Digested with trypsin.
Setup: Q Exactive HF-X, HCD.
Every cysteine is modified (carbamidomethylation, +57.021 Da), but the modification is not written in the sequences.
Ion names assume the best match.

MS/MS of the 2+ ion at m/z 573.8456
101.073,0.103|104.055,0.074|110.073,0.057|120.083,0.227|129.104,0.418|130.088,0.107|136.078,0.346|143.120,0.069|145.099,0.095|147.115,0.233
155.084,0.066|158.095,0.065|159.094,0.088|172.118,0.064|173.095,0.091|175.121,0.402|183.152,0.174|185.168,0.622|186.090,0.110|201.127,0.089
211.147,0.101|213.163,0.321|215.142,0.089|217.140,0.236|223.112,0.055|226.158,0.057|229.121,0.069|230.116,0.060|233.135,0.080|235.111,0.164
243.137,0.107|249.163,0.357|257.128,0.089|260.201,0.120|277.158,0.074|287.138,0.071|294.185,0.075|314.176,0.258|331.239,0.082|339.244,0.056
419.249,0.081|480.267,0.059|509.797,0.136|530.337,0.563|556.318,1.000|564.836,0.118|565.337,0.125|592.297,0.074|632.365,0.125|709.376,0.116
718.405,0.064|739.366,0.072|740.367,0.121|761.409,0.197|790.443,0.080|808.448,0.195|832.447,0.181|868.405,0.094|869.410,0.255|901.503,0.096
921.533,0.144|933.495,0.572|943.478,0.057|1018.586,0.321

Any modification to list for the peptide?
The answer is no.

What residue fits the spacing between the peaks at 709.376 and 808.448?
The gap equals 99.072 and corresponds to valine (V), which has a residue mass of 99.068.

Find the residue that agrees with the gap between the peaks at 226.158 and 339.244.
That is a gap of 113.086, so it matches leucine or isoleucine (L/I) (residue mass 113.084).

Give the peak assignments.
129.104 y1-18 | 1018.586 y8 | 147.115 y1 | 120.083 Imm-F | 808.448 y6 | 921.533 y7 | 509.797 y8(2+) | 565.337 prec-17(2+) | 564.836 prec-18(2+) | 709.376 y5 | 130.088 y1-17 | 101.073 Imm-Q | 211.147 b4-17(2+) | 159.094 Imm-W | 790.443 y6-18 | 294.185 y2 | 277.158 y2-17 | 480.267 y3 | 226.158 b2 | 339.244 b3

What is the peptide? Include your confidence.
{"KPIVTQWFK": "very strong, 99%"}